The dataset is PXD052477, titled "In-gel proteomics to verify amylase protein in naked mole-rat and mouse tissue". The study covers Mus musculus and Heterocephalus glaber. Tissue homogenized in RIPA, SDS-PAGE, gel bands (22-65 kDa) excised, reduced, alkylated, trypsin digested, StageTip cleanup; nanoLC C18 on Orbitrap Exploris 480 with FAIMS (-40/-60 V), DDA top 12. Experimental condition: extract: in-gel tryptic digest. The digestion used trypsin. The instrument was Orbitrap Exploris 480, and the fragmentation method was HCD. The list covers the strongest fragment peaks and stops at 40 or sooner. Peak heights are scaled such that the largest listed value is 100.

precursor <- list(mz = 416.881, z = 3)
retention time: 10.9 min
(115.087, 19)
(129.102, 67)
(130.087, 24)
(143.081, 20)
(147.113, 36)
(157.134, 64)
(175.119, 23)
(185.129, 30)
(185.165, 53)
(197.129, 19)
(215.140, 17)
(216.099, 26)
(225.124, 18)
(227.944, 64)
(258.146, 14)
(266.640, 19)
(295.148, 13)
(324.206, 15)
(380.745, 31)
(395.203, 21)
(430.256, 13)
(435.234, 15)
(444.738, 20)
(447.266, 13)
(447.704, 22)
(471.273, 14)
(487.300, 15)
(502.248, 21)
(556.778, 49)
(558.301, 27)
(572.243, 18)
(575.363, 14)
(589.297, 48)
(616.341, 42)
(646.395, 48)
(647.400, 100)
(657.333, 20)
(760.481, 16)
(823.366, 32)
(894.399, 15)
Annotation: 147.113: y1, 823.366: y7, 894.399: y8, 447.704: y8(2+), 129.102: y1-H2O, 130.087: y1-NH3, 185.165: a2
Ranked matches:
1) VIAAAGSDEKC(cam)K, highly likely
Calculated mass: 1247.6180 Da
Explained intensity: 22%
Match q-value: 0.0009